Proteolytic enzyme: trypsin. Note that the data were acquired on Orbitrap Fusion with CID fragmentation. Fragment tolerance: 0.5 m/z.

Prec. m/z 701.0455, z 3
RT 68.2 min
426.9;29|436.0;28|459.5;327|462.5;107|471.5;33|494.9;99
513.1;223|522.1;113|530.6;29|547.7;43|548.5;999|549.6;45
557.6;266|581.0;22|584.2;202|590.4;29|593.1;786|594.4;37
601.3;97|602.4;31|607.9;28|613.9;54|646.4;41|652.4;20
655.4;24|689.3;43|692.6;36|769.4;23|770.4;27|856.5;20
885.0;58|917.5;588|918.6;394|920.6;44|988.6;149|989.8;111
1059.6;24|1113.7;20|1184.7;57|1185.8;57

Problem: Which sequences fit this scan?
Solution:
  (+229.16)-ATGAAPATATAAPEK(+229.16)ADE (0.99)

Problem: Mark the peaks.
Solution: {"b11-H2O^2": 548.5, "b12^2": 593.1, "y6": 917.5, "y6 13C": 918.6, "y6^2": 459.5, "b11^2": 557.6, "b10-H2O^2": 513.1, "y7": 988.6, "b10^2": 522.1, "y7 13C": 989.8, "b9-H2O^2": 462.5, "y7^2": 494.9, "b5": 601.3, "b12": 1184.7, "b9^2": 471.5, "b5 13C": 602.4, "y8": 1059.6, "b7": 769.4, "y9^2": 581.0, "b11": 1113.7}

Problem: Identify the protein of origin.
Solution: cysteine--tRNA ligase (PAPYR_3991, A0ABQ8UL42), residues 654 to 671.